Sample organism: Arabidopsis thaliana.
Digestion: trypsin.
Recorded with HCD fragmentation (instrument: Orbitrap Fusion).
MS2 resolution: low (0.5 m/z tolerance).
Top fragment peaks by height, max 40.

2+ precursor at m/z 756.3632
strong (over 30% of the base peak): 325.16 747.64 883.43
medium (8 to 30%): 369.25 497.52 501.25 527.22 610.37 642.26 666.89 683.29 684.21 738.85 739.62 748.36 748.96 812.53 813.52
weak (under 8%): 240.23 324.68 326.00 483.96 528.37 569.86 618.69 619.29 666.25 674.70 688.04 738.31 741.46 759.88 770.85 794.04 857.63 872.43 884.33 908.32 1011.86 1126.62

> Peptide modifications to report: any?
No.

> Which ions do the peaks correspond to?
527.22 y4, 642.26 y5 +D, 741.46 y6 +V, 812.53 y7 +A, 883.43 y8 +A, 1126.62 y10 +DQ, 501.25 b4, 497.52 y9-H2O^2+, 240.23 b2-H2O, 369.25 b3-NH3, 483.96 b4-NH3, 747.64 precursor-H2O^2+, 528.37 y4 isotope, 813.52 y7 isotope, 884.33 y8 isotope

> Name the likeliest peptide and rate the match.
QEQDQAAVDSHRK
Match probability: 0.99

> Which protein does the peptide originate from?
3-ketoacyl-CoA thiolase 2, peroxisomal (PED1, Q56WD9), residues 212 to 224.

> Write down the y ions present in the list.
y4, y5, y6, y7, y8 and y10.

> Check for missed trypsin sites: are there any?
1 skipped, after R12.